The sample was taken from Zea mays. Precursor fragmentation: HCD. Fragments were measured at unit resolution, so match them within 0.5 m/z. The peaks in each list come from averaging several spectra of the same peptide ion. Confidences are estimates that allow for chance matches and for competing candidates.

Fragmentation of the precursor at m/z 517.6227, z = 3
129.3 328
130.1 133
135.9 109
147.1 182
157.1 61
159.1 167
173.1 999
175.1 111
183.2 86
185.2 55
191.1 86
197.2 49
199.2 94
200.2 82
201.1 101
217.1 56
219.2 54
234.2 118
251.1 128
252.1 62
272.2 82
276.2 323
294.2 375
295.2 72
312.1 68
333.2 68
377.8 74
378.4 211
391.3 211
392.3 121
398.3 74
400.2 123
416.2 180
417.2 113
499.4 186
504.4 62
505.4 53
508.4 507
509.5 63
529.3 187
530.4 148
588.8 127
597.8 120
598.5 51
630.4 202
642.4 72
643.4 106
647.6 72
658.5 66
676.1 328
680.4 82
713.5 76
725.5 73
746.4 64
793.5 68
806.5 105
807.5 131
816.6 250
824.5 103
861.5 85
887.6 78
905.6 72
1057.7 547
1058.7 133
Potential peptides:
1. SIGVHPVDVSNLVSK: 99%
PTMs: none
Elemental formula: C68H115N19O22
Intensity explained: 35%
Stretches of unproven order: S1-I2, G3-V4, P6-V7, V9-L12
Fragment assignments:
147.1  y1+
173.1  a2+
183.2  b2-H2O+
201.1  b2+
217.1  y2-NH3+
234.2  y2+
333.2  y3+
529.3  y10++
597.8  y11++
630.4  y6-NH3+
676.1  y13++
746.4  y7+
861.5  y8+
1057.7  y10+
1058.7  y10+ isotope